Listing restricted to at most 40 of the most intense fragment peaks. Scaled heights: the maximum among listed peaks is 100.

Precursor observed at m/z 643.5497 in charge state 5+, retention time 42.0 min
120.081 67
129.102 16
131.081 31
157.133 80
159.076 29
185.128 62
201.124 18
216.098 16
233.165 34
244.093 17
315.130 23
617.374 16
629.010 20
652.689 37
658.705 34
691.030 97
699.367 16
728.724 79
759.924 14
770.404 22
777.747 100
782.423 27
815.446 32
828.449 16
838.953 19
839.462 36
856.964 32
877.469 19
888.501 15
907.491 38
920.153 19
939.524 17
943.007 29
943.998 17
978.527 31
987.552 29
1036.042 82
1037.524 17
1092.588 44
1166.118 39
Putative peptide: ALISAGADALFIDAATGHTTRVMDVVSNLRK [99%]
Formula: C139H233N41O44S
Calculated monoisotopic mass: 3212.6976 Da
Precursor error: +4.5 ppm
Intensity explained: 82%
Cleavages seen: 15 of 30
Protein match: Inosine-5'-monophosphate dehydrogenase (guaB, B2UQ38)
Residues: 236-266
Protein's organism: Akkermansia muciniphila
Neutral mass: 3212.712 Da
Order taken from the database: A1-L2, I3-A5, G6-A7, T19-V26, S27-K31
Annotated peaks: 777.747 (y21^3), 691.030 (y19^3), 1036.042 (y19^2), 157.133 (a2), 728.724 (y20^3), 120.081 (imm(F)), 185.128 (b2), 1092.588 (y20^2), 1166.118 (y21^2), 907.491 (y16^2), 652.689 (y18^3), 815.446 (y22^3), 856.964 (y15^2), 131.081 (SA-CO internal), 978.527 (y18^2), 943.007 (y17^2), 159.076 (SA internal), 315.130 (AGAD internal), 770.404 (b9), 629.010 (y17^3), 877.469 (y24^3), 920.153 (y26^3), 201.124 (IS internal), 244.093 (GAD internal), 216.098 (SAG internal), 699.367 (b8), 617.374 (y5), 828.449 (y14^2), 129.102 (y1-H2O), 759.924 (y13^2)

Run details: Organism of origin: Akkermansia muciniphila ATCC BAA-835. Sample conditions: strain: MucT (ATCC BAA-835); material: cells; medium: basal medium; treatment: vehicle control; time: 21 h. The enzyme used for digestion was trypsin. Recorded with HCD fragmentation (instrument: Orbitrap Exploris 480).